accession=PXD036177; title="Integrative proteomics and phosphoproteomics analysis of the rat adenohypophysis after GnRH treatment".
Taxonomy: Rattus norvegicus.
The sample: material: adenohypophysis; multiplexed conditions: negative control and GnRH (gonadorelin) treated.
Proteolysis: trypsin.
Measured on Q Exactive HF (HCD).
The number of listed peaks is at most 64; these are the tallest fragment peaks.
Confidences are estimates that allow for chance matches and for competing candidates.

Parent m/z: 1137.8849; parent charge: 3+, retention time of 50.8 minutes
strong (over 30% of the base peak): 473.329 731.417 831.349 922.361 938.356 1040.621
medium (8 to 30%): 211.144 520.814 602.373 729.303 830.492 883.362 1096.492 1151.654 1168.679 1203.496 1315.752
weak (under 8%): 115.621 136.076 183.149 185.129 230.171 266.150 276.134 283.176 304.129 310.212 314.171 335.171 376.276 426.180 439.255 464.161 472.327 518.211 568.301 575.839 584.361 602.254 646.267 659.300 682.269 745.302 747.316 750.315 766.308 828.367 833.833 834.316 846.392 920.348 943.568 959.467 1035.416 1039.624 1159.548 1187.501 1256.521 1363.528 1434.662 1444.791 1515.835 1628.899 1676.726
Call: not identified
Measured neutral mass: 3410.633 Da